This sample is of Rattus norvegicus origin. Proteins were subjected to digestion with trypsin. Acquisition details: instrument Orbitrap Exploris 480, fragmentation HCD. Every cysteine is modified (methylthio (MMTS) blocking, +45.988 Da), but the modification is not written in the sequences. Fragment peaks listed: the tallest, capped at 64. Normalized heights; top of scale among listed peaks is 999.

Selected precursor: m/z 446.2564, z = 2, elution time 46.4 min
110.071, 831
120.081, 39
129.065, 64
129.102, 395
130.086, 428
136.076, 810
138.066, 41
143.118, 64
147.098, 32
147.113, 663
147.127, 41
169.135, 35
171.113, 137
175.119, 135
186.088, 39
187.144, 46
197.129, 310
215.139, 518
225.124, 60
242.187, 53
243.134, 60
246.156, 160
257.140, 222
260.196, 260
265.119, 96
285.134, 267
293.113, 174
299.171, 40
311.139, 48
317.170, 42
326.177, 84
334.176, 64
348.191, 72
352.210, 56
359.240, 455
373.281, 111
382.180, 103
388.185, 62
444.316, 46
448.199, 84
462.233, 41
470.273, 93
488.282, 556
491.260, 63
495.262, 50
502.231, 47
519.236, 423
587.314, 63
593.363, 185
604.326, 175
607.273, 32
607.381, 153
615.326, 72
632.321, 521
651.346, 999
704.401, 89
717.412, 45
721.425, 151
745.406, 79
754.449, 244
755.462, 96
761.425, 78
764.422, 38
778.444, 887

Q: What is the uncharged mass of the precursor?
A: In daltons, 890.498, from (m/z − 1.00728) × 2.

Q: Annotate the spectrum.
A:
ion	m/z
y1	147.113
y2	260.196
y3	373.281
y4	444.316
y5	607.381
y6	754.449
b2	285.134
b3	448.199
b4	519.236
b5	632.321
b6	745.406
y1-H2O	129.102
y1-NH3	130.086
y2-H2O	242.187
a2	257.140
a5	604.326
a6	717.412
int(FY)	311.139
int(YAL)	348.191
int(FYAL)	495.262
H immonium	110.071
F immonium	120.081
Y immonium	136.076

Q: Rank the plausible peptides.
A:
- HFYALLK 99%

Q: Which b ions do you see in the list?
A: b2, b3, b4, b5 and b6.

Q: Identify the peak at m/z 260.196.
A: That's y2 at m/z 260.196, in other words the last 2 residues (LK), charge 1+.